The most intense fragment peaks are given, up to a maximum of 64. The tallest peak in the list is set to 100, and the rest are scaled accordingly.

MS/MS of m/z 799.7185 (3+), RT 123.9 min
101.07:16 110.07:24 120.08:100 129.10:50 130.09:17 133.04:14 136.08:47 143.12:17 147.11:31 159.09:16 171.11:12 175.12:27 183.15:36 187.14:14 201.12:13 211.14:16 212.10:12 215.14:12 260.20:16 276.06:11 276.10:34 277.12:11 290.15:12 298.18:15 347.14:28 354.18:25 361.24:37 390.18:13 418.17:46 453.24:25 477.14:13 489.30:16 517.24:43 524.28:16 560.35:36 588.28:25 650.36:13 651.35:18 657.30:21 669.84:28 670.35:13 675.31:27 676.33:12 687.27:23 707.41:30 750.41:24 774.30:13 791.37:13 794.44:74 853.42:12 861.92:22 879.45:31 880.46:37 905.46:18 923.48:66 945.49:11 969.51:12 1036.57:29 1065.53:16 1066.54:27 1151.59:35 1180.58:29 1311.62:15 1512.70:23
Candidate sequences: {"AGM(ox)AAVASPISNC(cam)DLESFAQTLK": 0.99}
Modified residues: oxidation on M3 and carbamidomethylation on C13
Monoisotopic mass: 2396.1352 Da
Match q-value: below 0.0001
Protein match: Long-chain fatty acid transport protein 4 (Slc27a4, Q91VE0)
Residues: 548-570
Residues the ladder does not order: A1-M3, P9-I10, S11-N12
Explained peaks: 147.11 (y1); 260.20 (y2); 361.24 (y3); 489.30 (y4); 560.35 (y5); 707.41 (y6); 794.44 (y7); 923.48 (y8); 1036.57 (y9); 1151.59 (y10); 1311.62 (y11); 1512.70 (y13); 861.92 (y15^2+); 276.10 (b3); 347.14 (b4); 418.17 (b5); 517.24 (b6); 588.28 (b7); 675.31 (b8); 129.10 (y1-18); 130.09 (y1-17); 905.46 (y8-18); 453.24 (y8-18^2+); 212.10 (b3-64); 354.18 (b5-64); 524.28 (b7-64); 657.30 (b8-18); 101.07 (a2); 143.12 (int(AV-28)); 171.11 (int(AV)); 183.15 (int(PI-28)); 187.14 (int(TL-28)); 201.12 (int(IS)); 211.14 (int(PI)); 215.14 (int(TL)); 276.06 (int(C(cam)D)); 298.18 (int(SPI)); 477.14 (int(SNC(cam)D)); 687.27 (int(PISNC(cam)D)); 120.08 (imm. F); 133.04 (imm. C(cam))

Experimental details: Derived from Mus musculus. Experimental condition: genotype: wild type; material: intestine; extract: integral membrane fraction (carbonate-extracted); time: adult. Peptides were generated by digestion with trypsin.